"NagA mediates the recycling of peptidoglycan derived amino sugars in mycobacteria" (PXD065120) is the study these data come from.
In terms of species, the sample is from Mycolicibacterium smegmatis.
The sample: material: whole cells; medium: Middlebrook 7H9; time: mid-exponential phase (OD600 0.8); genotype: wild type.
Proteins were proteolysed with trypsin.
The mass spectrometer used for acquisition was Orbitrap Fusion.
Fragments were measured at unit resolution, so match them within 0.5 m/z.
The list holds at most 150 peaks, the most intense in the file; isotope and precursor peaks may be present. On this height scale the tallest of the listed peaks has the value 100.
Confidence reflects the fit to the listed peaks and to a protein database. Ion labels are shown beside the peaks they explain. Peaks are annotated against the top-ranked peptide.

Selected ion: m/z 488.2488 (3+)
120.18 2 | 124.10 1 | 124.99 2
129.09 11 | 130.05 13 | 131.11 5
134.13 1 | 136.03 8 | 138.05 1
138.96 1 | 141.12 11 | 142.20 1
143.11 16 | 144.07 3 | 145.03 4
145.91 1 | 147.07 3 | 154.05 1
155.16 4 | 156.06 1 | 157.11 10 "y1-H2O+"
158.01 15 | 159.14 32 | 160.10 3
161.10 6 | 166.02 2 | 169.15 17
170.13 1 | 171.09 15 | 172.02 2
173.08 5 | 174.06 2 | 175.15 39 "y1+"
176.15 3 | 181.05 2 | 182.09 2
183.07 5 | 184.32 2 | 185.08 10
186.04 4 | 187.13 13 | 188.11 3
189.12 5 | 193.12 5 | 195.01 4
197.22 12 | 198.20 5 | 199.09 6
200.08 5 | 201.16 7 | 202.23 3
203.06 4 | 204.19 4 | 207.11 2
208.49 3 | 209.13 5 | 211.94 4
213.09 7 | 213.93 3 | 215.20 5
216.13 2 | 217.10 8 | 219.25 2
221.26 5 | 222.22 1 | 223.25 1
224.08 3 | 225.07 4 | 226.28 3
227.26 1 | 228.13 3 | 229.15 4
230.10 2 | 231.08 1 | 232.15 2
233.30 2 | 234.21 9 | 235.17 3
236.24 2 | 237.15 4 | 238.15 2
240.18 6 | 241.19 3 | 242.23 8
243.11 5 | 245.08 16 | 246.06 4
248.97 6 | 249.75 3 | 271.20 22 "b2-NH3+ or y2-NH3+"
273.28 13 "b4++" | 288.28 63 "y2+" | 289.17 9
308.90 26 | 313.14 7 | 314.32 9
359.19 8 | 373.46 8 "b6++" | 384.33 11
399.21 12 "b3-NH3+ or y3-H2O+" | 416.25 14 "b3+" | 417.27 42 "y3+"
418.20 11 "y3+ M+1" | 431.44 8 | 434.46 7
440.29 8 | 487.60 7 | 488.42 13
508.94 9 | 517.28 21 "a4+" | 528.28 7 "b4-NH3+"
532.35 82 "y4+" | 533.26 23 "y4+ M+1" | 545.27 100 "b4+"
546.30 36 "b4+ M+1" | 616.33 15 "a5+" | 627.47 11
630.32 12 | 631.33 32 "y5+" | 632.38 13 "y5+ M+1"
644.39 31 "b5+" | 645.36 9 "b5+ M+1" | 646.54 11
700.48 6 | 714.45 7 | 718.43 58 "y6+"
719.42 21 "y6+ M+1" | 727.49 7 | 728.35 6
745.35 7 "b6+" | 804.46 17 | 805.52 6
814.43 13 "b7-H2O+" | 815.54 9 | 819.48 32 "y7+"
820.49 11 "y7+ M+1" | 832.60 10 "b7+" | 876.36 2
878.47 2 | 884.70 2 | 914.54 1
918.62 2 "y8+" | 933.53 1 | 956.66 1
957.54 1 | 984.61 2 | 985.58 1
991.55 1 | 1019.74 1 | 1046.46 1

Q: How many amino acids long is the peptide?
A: 12 residues long.

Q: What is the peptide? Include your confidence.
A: MRQEVTSVDELR
Assignment confidence: high, 99%
Not ruled out: none in contention

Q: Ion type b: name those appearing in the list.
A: b3, b4, b5, b6 and b7.

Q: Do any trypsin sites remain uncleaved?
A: Missed sites: 1, after R2.

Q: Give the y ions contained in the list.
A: y1, y2, y3, y4, y5, y6, y7 and y8.